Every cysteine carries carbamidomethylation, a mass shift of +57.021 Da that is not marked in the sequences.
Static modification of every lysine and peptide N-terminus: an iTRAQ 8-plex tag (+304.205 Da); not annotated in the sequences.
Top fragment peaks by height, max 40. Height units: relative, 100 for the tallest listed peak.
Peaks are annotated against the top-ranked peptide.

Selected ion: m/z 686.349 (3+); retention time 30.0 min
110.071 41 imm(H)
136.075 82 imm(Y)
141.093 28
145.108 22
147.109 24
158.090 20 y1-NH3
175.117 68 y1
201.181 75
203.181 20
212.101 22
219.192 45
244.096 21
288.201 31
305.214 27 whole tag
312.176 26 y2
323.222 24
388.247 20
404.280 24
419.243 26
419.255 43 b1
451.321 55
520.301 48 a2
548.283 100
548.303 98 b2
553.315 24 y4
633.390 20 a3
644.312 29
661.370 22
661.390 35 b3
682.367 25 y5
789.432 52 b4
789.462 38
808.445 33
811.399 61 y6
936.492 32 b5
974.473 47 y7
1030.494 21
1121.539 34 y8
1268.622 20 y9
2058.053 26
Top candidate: NELQFFYEEQLHR (confidence 99%)
Modifications: only the fixed ones
Theoretical neutral mass: 2056.0321 Da
Cleavages seen: 11 of 12
Neutral mass: 2056.025 Da
Residues whose order the peaks leave open: Q10-L11

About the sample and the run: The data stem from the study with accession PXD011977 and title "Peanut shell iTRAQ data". The sample was taken from Arachis hypogaea. The proteins underwent trypsin digestion. These spectra were measured on TripleTOF 5600.